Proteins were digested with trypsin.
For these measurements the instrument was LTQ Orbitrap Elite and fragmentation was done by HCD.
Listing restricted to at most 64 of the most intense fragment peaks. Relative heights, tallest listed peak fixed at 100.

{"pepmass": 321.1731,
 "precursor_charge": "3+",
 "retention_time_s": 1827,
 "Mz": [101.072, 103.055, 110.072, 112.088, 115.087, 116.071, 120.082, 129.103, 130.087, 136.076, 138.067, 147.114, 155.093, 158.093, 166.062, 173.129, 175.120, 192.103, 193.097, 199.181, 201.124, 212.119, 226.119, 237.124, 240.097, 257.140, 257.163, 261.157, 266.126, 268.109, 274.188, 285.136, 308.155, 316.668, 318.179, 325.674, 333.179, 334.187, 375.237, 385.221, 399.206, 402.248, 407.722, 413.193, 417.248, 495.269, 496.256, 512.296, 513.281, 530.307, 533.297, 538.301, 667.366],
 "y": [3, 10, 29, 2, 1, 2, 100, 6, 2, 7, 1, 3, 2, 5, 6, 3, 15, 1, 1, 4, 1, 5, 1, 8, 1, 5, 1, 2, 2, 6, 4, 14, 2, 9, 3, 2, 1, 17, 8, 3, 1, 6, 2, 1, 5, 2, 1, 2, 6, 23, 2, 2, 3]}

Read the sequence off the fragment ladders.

The precursor, m/z 321.1731 with charge state 3+, has neutral mass 960.497 Da.

y ions read from the C-terminal end; the starting point is water plus a proton (19.018):
y1 175.120: +156.102 = R
y2 274.188: +99.068 = V
y3 402.248: +128.060 = Q
y4 530.307: +128.059 = Q
y5 667.366: +137.059 = H
MH+ minus the last y ion: 294.14 = a gap consistent with F + F

Together the steps give (294.14 Da)HQQVR, with each open stretch written as its mass.

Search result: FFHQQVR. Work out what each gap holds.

FF weighs 294.137, for the gap of 294.14.
Peptide mass: 960.493 Da (calculated).

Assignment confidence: very strong, 99%
Marked peaks: 175.120 y1, 274.188 y2, 402.248 y3, 530.307 y4, 667.366 y5, 334.187 y5++, 407.722 y6++, 158.093 y1-NH3, 257.163 y2-NH3, 385.221 y3-NH3, 512.296 y4-H2O, 513.281 y4-NH3, 325.674 y5-NH3++, 399.206 y6-NH3++, 257.140 int FH-CO, 266.126 int HQ, 285.136 int FH, 413.193 int FHQ, 101.072 imm. Q, 110.072 imm. H, 112.088 imm. R-NH3, 120.082 imm. F